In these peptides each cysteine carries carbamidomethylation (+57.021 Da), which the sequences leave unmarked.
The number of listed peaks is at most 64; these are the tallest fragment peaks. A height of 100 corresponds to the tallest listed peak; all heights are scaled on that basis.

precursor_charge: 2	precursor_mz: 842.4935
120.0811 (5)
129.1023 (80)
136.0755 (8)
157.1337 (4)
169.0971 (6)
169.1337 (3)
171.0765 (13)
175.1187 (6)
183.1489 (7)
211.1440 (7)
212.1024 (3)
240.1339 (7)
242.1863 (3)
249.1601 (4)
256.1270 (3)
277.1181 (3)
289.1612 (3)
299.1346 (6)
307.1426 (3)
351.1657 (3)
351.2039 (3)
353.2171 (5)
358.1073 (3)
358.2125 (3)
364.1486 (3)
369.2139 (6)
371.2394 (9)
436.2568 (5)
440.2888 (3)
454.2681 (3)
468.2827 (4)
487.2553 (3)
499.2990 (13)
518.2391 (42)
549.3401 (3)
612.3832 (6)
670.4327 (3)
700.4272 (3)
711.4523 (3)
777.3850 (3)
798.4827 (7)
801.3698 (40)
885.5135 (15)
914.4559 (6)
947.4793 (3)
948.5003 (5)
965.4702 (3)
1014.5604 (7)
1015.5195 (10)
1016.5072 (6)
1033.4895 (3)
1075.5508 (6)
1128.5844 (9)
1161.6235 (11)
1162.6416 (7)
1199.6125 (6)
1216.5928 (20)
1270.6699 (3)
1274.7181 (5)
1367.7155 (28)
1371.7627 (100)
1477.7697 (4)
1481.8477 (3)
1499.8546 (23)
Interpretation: ALKPLFESSVLPNLR
P(correct): 99%
Molecular formula: C78H130N20O21
Mass error: +0.3 ppm
Bonds covered: 11 of 14
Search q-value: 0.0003
Measured neutral mass: 1682.972 Da
Order not fixed by the main ion series: A1-L2, P12-L14
Assignments: 120.08 F immonium; 157.13 a2+; 175.12 y1+; 358.21 int(PLF); 364.15 int(FES); 487.26 int(PLFE); 499.30 y4+; 612.38 y5+; 670.43 b6+; 711.45 y6+; 798.48 y7+; 885.51 y8+; 1014.56 y9+; 1161.62 y10+; 1274.72 y11+; 1371.76 y12+; 1481.85 y13-H2O+; 1499.85 y13+

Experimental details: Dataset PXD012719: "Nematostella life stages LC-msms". Sample from Nematostella vectensis. The digestion used trypsin. Spectra from Q Exactive. The software merged each recognised isotope cluster into one peak at charge 1.